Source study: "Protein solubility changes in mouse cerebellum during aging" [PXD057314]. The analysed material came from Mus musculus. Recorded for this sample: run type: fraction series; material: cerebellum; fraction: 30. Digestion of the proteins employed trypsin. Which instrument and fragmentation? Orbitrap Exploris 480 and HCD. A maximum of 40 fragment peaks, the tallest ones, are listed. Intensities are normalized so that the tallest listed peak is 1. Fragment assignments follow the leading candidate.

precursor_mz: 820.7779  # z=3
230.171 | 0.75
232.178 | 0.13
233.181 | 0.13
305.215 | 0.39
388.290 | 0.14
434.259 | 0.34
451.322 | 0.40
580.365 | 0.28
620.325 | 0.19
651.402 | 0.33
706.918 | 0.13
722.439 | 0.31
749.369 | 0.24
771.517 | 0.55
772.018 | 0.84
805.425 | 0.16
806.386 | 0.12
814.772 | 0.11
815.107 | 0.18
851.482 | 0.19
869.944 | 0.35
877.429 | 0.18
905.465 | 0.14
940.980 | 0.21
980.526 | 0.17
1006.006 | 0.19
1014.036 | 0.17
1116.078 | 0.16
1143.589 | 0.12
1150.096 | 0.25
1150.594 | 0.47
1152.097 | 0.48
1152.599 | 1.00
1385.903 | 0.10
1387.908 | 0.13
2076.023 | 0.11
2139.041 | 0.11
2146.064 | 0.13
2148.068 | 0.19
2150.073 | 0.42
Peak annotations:
305.215	tag ion
434.259	b1
451.322	y1
580.365	y2
620.325	b3
651.402	y3
706.918	y7++
722.439	y4
749.369	b4
805.425	b10++
806.386	b5
814.772	precursor-H2O+++
815.107	precursor-NH3+++
851.482	y5
869.944	b11++
877.429	b6
905.465	b12++
940.980	b13++
980.526	y6
1014.036	y14++
What it could be:
1. [TMTpro]-EGEEGAGNK[TMTpro]EEAAEK[TMTpro], 0.99
Chemical formula: C85[13C]21H173N21[15N]6O38
Monoisotopic mass: 2459.2961 Da
Precursor error: +6.4 ppm
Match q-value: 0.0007
Taxon: Mus musculus
Neutral mass: 2459.312 Da